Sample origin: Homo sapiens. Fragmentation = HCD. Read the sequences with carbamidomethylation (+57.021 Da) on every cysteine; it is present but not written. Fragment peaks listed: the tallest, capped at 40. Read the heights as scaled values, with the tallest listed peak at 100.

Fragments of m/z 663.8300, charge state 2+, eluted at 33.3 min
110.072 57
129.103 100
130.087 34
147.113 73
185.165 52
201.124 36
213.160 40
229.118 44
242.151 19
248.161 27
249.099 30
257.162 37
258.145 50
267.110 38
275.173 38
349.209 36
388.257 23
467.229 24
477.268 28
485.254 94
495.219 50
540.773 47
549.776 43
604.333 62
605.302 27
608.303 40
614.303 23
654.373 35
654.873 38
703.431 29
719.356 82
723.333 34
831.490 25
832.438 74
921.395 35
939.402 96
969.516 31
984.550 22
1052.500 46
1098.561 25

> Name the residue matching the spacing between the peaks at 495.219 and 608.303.
The distance between the peaks is 113.084, which fits the residue mass of leucine or isoleucine (L/I), 113.084.

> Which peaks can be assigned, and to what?
147.113,y1 +K
275.173,y2 +Q
388.257,y3 +I
604.333,y5 +SE
719.356,y6 +D
832.438,y7 +L
969.516,y8 +H
485.254,y8++
1098.561,y9 +E
549.776,y9++
614.303,y10++ +E
229.118,b2 +VE
495.219,b4 +EH
608.303,b5 +L
723.333,b6 +D
939.402,b8 +SE
1052.500,b9 +I
129.103,y1-H2O
130.087,y1-NH3
257.162,y2-H2O
258.145,y2-NH3
540.773,y9-H2O++
605.302,y10-H2O++
921.395,b8-H2O
201.124,a2
467.229,a4
242.151,internal-IQ
249.099,internal-EH-H2O
267.110,internal-EH
110.072,imm H

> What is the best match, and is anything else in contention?
1. VEEHLDSEIQK	secure

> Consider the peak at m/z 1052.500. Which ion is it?
The annotation at m/z 1052.500 is b9, which stands for the first 9 residues (VEEHLDSEI), charge 1+.

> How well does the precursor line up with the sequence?
The calculated value is m/z 663.8304, and the resulting error is -0.6 ppm.

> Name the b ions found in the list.
b2, b4, b5, b6, b8 and b9.